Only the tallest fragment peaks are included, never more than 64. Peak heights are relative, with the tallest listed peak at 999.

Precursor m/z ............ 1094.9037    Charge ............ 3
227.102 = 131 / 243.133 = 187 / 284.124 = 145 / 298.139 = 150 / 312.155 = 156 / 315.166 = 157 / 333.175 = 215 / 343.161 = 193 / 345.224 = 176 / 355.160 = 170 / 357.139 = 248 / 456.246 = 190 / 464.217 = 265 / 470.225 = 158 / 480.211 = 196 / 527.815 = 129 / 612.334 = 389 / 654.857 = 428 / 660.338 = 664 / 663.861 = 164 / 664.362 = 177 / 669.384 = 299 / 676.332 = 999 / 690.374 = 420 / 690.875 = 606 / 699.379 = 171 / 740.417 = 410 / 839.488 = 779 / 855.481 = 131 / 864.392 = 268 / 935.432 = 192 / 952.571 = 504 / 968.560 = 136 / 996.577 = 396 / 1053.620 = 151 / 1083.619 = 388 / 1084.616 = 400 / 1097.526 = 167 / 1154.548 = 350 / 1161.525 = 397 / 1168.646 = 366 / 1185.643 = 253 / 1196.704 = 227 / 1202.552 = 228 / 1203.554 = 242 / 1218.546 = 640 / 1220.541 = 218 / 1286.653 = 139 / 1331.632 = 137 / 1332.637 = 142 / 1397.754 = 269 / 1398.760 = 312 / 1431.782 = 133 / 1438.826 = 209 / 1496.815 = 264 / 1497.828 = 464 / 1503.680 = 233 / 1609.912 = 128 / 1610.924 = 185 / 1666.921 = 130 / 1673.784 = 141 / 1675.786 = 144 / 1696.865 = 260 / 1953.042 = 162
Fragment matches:
227.102 → PE internal
284.124 → GPE internal
298.139 → PEA internal
315.166 → y3-H2O
333.175 → y3
343.161 → GLGD internal
355.160 → GPEA internal
480.211 → y4
612.334 → y6-CH4SO
654.857 → b12-H2O^2
663.861 → b12^2
664.362 → b12^2+i
669.384 → b5
676.332 → y6
690.374 → b13-H2O^2
690.875 → b13-H2O^2+i
699.379 → b13^2
740.417 → b6
839.488 → b7
864.392 → y8
935.432 → y9
952.571 → b8
1053.620 → b9
1097.526 → y11-CH4SO
1154.548 → y12-CH4SO
1161.525 → y11
1168.646 → b10
1218.546 → y12
1331.632 → y13
1332.637 → y13+i
1397.754 → b13
1398.760 → b13+i
1496.815 → b14
1497.828 → b14+i
1503.680 → y15
1609.912 → b15
1610.924 → b15+i
1666.921 → b16
1673.784 → y17
Leading candidate: RWNLVAVITDGTAVLGLGDIGPEAGMPVM(+15.99)EGK - 65%; else RWNLVAVITDGTAVLGLGDIGPEAGM(+15.99)PVMEGK - 30%
Same sequence; the site is what is uncertain.
Source protein: Malic protein NAD-binding protein (Cthe_0344, A3DCA3)
Position in protein: 60-91
Protein's organism: Acetivibrio thermocellus
Neutral mass: 3281.689 Da

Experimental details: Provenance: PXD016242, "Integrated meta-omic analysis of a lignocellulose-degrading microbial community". The sample: organism: SEM1b microbial consortium (Ruminiclostridium thermocellum, Coprothermobacter proteolyticus, Methanothermobacter thermautotrophicus and others); material: cells from culture; medium: spruce cellulose medium; time: 18 h. Peptides were generated by digestion with trypsin. Note that the data were acquired on Q Exactive with HCD fragmentation.